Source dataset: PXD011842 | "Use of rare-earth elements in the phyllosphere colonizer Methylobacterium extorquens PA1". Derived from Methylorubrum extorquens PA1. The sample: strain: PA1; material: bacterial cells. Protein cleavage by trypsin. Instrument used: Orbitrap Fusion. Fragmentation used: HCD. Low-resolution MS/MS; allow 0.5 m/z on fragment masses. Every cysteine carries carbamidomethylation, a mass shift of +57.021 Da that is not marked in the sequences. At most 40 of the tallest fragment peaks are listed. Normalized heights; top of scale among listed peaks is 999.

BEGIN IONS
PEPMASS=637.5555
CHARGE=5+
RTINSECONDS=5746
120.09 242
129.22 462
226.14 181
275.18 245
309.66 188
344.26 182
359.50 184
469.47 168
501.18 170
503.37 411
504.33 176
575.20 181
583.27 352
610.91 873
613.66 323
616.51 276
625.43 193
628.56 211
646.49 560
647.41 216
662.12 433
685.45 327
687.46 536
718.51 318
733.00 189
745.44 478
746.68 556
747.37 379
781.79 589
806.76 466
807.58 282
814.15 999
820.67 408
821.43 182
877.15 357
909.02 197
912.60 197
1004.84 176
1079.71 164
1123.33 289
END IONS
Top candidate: FKTVVAVPPSNEVDIFAHDLGFIAILDKK (high)
Elemental formula: C150H235N35O41; Monoisotopic mass: 3182.7380 Da; Mass error: +1.0 ppm; Cleavages seen: 12 of 28; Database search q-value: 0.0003; Taxon: Methylorubrum extorquens; Measured neutral mass: 3182.741 Da; Residues the ladder does not order: F1-V5, N11-L20, F22-I23, L26-D27
Fragment assignments: y2+ +KK = 275.18 | y4+ +LD = 503.37 | y5+ +I = 616.51 | y6+ +A = 687.46 | y6++ = 344.26 | y9+ +GFI = 1004.84 | y19++ = 1079.71 | y20++ +S = 1123.33 | y21+++ +P = 781.79 | y22+++ +P = 814.15 | b5+ = 575.20 | b6+ +A = 646.49 | b7+ +V = 745.44 | b21+++ = 746.68 | y1-H2O+ = 129.22 | b6-H2O+ = 628.56 | Imm-F = 120.09 | y4+ iso1 = 504.33 | b6+ iso1 = 647.41